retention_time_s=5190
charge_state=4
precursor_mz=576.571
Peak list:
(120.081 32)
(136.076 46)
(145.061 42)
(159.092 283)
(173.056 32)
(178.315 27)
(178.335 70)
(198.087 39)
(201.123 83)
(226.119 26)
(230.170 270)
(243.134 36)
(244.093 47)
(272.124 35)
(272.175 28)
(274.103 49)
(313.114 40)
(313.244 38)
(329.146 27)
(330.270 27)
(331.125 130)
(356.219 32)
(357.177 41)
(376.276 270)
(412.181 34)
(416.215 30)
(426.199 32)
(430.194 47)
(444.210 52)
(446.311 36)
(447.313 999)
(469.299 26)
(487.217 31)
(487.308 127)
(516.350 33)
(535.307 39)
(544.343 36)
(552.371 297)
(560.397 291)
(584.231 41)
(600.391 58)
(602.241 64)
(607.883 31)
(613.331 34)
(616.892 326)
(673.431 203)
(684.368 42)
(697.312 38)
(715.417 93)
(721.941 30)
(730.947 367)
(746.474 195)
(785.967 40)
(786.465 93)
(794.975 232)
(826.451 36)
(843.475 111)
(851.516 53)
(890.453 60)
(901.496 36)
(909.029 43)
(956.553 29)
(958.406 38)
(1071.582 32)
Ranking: {"GDVGSADIQDLEK(tmt)WLAK(tmt)": "near certain, 99%"}
Mods: a TMT 6/10/11-plex tag on K13 and a TMT 6/10/11-plex tag on K17; Formula: C97[13C]8H169N23[15N]2O32; Theoretical neutral mass: 2302.2575 Da; Backbone bonds with an ion: 14 of 16; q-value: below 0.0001; Protein's organism: Homo sapiens
Peak annotations:
a2 145.061
Imm-W 159.092
b2 173.056
cleaved tag 230.170
internal LE 243.134
internal QD 244.093
b3 272.124
internal SAD 274.103
b4 329.146
internal GSAD 331.125
internal DIQ 357.177
y1 376.276
y2 447.313
internal EK(tmt)-H2O 469.299
b6 487.217
internal EK(tmt) 487.308
internal K(tmt)W-CO 516.350
internal K(tmt)W 544.343
y5++ 552.371
y3 560.397
b7-H2O 584.231
internal LEK(tmt) 600.391
b7 602.241
y6-H2O++ 607.883
y6++ 616.892
y7++ 673.431
b8-H2O 697.312
internal DLEK(tmt) 715.417
y8-H2O++ 721.941
y8++ 730.947
y4 746.474
y9-H2O++ 785.967
y9-NH3++ 786.465
y9++ 794.975
y10++ 851.516
y11++ 909.029
b10 958.406

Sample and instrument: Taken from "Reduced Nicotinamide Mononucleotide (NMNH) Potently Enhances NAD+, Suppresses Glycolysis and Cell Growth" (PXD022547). Organism(s): Homo sapiens. The sample: material: cultured cells. The protease here was trypsin. The instrument was Orbitrap Fusion Lumos, and the fragmentation method was HCD.